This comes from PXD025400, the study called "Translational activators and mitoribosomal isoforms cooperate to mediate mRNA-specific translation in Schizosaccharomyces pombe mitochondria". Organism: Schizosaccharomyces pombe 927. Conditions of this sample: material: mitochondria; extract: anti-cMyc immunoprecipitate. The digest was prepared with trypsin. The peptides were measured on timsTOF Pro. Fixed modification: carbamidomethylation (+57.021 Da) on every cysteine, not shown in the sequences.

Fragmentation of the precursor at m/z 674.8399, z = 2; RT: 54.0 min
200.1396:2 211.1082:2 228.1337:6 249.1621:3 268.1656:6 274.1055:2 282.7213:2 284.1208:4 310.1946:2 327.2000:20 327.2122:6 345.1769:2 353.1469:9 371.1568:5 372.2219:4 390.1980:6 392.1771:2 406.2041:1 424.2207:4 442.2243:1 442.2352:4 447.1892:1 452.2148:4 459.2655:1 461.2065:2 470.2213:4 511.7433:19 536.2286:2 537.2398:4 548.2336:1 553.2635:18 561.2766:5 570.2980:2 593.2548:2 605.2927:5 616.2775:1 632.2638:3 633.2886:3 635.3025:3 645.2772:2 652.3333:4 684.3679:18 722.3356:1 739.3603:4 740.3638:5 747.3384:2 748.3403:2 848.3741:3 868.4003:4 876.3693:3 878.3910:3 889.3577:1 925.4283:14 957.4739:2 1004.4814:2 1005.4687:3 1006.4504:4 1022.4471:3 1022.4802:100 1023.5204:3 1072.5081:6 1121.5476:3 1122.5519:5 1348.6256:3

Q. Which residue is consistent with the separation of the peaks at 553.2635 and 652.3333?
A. A residue mass of 99.0684, that of valine (V), matches the observed gap of 99.0698.

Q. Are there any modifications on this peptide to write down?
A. No.

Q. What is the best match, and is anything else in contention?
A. NLVPGESVYNEK (confident)

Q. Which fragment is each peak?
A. 390.1980: y3+, 553.2635: y4+, 652.3333: y5+, 739.3603: y6+, 868.4003: y7+, 925.4283: y8+, 1022.4802: y9+, 511.7433: y9++, 1121.5476: y10+, 561.2766: y10++, 228.1337: b2+, 327.2000: b3+, 536.2286: y4-NH3+, 635.3025: y5-NH3+, 722.3356: y6-NH3+, 1004.4814: y9-H2O+, 211.1082: b2-NH3+, 200.1396: a2+, 274.1055: int. GES, 371.1568: int. PGES, 470.2213: int. PGESV, 633.2886: int. PGESVY

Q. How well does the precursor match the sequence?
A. Calculation gives m/z 674.8408, hence an error of -1.3 ppm.

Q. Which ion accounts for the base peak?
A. m/z 1022.4802 is assigned as y9+, that is, the last 9 residues (PGESVYNEK), charge 1+.